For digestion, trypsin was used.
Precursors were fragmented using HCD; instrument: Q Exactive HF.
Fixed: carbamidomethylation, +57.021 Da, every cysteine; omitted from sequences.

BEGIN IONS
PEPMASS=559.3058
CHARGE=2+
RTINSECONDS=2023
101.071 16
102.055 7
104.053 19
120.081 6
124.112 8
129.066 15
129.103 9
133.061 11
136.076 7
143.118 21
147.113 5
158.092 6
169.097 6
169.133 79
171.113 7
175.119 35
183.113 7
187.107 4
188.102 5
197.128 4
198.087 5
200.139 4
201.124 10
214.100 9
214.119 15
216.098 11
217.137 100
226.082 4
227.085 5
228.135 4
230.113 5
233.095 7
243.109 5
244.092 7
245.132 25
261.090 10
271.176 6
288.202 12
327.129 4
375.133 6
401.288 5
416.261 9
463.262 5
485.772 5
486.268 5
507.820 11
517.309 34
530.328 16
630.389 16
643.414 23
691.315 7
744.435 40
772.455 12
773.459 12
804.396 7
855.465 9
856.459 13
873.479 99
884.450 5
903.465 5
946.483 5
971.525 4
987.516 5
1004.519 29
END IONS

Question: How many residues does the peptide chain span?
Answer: Length: 9 residues.

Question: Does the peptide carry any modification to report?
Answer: No, none.

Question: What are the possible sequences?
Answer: IMENLTQIR (prob. 0.99)

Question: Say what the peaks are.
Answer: 175.12 [y1 +R] | 288.20 [y2 +I] | 416.26 [y3 +Q] | 517.31 [y4 +T] | 630.39 [y5 +L] | 744.44 [y6 +N] | 873.48 [y7 +E] | 1004.52 [y8 +M] | 245.13 [b2 +IM] | 158.09 [y1-17] | 271.18 [y2-17] | 855.47 [y7-18] | 856.46 [y7-17] | 217.14 [a2] | 200.14 [int NL-28] | 216.10 [int EN-28] | 226.08 [int EN-18] | 228.14 [int NL] | 230.11 [int TQ] | 233.10 [int ME-28] | 244.09 [int EN] | 261.09 [int ME] | 375.13 [int MEN] | 101.07 [Imm-Q] | 102.06 [Imm-E] | 104.05 [Imm-M]

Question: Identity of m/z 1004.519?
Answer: m/z 1004.519, ion y8, the last 8 residues (MENLTQIR), charge 1+.